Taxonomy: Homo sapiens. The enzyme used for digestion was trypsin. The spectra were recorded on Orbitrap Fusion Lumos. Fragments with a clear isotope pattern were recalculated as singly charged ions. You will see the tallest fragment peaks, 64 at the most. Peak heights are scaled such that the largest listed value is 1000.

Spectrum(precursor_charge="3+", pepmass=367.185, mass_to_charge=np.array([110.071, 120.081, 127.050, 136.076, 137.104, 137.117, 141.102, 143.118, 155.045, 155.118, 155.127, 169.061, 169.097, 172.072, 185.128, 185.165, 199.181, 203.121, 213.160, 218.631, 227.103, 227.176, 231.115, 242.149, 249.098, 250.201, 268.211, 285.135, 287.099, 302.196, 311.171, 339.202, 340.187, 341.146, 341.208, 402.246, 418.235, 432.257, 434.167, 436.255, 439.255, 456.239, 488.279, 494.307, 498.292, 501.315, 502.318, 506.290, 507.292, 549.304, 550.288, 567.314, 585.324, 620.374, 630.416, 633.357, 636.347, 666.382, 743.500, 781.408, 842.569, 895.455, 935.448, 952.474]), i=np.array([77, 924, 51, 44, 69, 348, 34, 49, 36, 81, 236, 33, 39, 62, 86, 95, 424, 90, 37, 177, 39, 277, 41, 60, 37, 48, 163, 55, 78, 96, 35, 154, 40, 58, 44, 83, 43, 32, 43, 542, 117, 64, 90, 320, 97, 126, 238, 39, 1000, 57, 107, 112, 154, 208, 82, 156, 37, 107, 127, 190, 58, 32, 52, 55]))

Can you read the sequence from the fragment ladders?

The precursor ion (m/z 367.185, charge 3+) has a neutral mass of 1098.533 Da.

Take water plus a proton (19.018) as the start and read the y series from the C-terminus:
y1 155.127: +136.109 = K(+8.01)
y2 302.196: +147.069 = F
y3 439.255: +137.059 = H
y4 567.314: +128.059 = Q
y5 666.382: +99.068 = V
y6 781.408: +115.026 = D
y7 895.455: +114.047 = N
y8 952.474: +57.019 = G
The last y ion falls 147.07 short of MH+, which corresponds to F

For the matched peptide, FGNDVQHFK(+8), the calculated mass is 1098.534 Da.

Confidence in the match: 99%
Fragment annotation:
- 110.071: imm(H)
- 120.081: imm(F)
- 137.117: y1-H2O
- 155.127: y1
- 287.099: int. GND
- 302.196: y2
- 434.167: b4
- 439.255: y3
- 549.304: y4-H2O
- 550.288: y4-NH3
- 567.314: y4
- 666.382: y5
- 781.408: y6
- 895.455: y7
- 935.448: y8-NH3
- 952.474: y8